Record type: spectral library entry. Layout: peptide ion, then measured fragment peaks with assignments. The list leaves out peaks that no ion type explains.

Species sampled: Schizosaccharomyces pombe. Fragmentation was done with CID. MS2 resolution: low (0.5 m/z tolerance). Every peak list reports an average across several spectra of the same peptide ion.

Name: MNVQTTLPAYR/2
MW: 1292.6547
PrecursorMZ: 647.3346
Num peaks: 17
345.00 18 b3+
473.20 13 b4+
506.40 100 y4+
507.40 14 y4+ iso1
515.90 22 y9-H2O++
557.10 8 b5-NH3+
581.80 7 y10++
602.30 13 y5-NH3+
619.40 34 y5+
620.40 8 y5+ iso1
675.30 11 b6+
720.30 23 y6+
788.20 32 b7+
821.30 35 y7+
931.40 12 y8-H2O+
949.40 28 y8+
1048.40 13 y9+
Confidence in the match: firm

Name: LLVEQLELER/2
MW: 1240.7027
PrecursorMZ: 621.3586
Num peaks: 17
227.20 22 b2+
304.30 16 y2+
326.30 13 b3+
417.30 37 y3+
508.40 20 y8++
546.30 48 y4+
565.00 18 y9++
659.50 46 y5+
696.50 24 b6+
787.40 47 y6+
788.50 13 y6+ iso1
825.50 36 b7+
916.50 73 y7+
938.50 20 b8+
1015.50 100 y8+
1016.50 25 y8+ iso1
1067.60 17 b9+
Confidence in the match: firm

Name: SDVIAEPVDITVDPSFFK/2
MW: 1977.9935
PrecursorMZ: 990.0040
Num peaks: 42
468.20 2 b5-H2O+
587.30 2 a6+
597.30 8 b6-H2O+
598.30 2 b6-H2O+ iso1
615.30 18 b6+
616.40 3 b6+ iso1
625.40 29 y5+
626.40 6 y5+ iso1
683.00 3 y12++
722.20 7 y6-H2O+
740.40 27 y6+
741.40 7 y6+ iso1
747.50 2 y13++
811.50 4 b8+
812.60 2 b8+ iso1
839.50 11 y7+ or y15++
926.20 5 b9+
940.40 24 y8+
941.40 9 y8+ iso1
1021.60 3 b10-H2O+
1039.40 14 b10+
1053.40 7 y9+
1054.60 3 y9+ iso1
1140.60 5 b11+
1151.60 5 y10-NH3+
1168.60 10 y10+
1169.50 4 y10+ iso1
1221.70 10 b12-H2O+
1222.60 4 b12-H2O+ iso1
1239.50 17 b12+
1240.50 7 b12+ iso1
1354.50 19 b13+
1355.60 8 b13+ iso1
1364.60 100 y12+
1365.70 39 y12+ iso1
1475.70 3 y13-H2O+
1493.70 17 y13+
1494.70 9 y13+ iso1
1564.70 12 y14+
1565.60 6 y14+ iso1
1685.80 3 b16+
1832.70 3 b17+
Confidence in the match: firm

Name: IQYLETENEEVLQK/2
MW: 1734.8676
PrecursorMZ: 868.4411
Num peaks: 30
388.40 50 y3+
405.10 35 b3+
487.40 21 y4+
490.10 15 a4+
518.10 17 b4+
616.40 18 y5+
647.30 24 b5+
730.50 12 b6-H2O+
748.00 33 y12++
859.60 63 precursor-H2O++
988.40 38 y8+
1089.50 100 y9+
1090.30 45 y9+ iso1
1200.60 24 y10-H2O+
1201.70 17 y10-H2O+ iso1
1218.30 75 y10+
1231.40 10 b10-H2O+
1249.40 26 b10+
1250.60 15 b10+ iso1
1331.60 67 y11+
1332.70 24 y11+ iso1
1348.60 45 b11+
1349.70 28 b11+ iso1
1443.60 19 b12-H2O+
1461.70 27 b12+
1462.70 16 b12+ iso1
1494.50 62 y12+
1495.70 58 y12+ iso1
1589.60 23 b13+
1590.60 19 b13+ iso1
Confidence in the match: firm

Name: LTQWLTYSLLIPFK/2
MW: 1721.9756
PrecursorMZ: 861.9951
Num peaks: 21
391.20 73 y3+
504.30 71 y4+
617.20 8 y5+
725.30 6 b6-H2O+
730.30 13 y6+
743.30 4 b6+
800.30 3 y7-NH3+
817.60 13 y7+
818.50 5 y7+ iso1
906.40 9 b7+
980.60 9 y8+
1081.50 18 y9+
1088.40 4 b9-H2O+
1106.30 6 b9+
1107.40 4 b9+ iso1
1201.50 35 b10-H2O+
1219.40 76 b10+
1220.40 26 b10+ iso1
1332.50 100 b11+
1333.50 38 b11+ iso1
1380.60 9 y11+
Confidence in the match: firm